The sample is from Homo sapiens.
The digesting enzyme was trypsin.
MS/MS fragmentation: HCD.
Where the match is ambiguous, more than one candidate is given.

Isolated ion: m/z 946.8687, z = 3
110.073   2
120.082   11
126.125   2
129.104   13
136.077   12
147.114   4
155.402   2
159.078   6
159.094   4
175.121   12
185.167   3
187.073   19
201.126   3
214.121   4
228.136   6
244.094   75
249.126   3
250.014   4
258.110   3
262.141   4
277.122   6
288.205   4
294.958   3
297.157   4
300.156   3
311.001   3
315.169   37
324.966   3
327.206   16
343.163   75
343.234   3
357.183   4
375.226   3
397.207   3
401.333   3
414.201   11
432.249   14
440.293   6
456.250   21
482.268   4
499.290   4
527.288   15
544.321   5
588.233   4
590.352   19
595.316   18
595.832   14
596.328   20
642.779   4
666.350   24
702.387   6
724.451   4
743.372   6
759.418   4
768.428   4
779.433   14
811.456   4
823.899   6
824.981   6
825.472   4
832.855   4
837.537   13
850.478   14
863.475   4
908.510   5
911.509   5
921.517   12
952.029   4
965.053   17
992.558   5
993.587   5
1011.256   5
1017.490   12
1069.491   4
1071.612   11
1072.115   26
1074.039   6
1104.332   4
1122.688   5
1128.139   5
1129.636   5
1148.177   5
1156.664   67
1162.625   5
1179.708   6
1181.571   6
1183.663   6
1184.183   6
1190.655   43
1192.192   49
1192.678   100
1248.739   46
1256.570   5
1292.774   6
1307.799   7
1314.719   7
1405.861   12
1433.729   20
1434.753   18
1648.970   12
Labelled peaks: [(129.104, "y1-H2O"), (136.077, "Y immonium"), (147.114, "y1"), (159.078, "a2"), (187.073, "b2"), (214.121, "int. NV"), (228.136, "int. LN"), (244.094, "b3"), (262.141, "y2"), (315.169, "a4"), (327.206, "int. LNV"), (343.163, "b4"), (357.183, "int. INE"), (375.226, "y3"), (432.249, "y4"), (440.293, "int. LNVL"), (456.250, "b5"), (499.290, "a6"), (527.288, "b6"), (590.352, "b12^2"), (595.316, "y5"), (595.832, "y12^2"), (666.350, "y6"), (779.433, "y7"), (824.981, "b16^2"), (850.478, "y8"), (908.510, "y17^2"), (921.517, "y9"), (965.053, "y18^2"), (992.558, "y10"), (1071.612, "y20^2"), (1072.115, "y20^2 iso1"), (1128.139, "y21^2"), (1156.664, "y22^2"), (1179.708, "b12"), (1183.663, "y23-NH3^2"), (1190.655, "y12"), (1192.192, "y23^2"), (1248.739, "y24^2"), (1292.774, "b13"), (1405.861, "b14"), (1433.729, "y14"), (1648.970, "b16")]
Best candidate: DAGVIAGLNVLRIINEPTAAAIAYGLDK [confident, 99%]
Modified residues: none
Chemical formula: C127H212N34O39
Precursor mass error: +6.8 ppm
Organism: Homo sapiens
Neutral mass: 2837.584 Da
Order taken from the database: D1-A2, N9-V10, N15-E16, P17-T18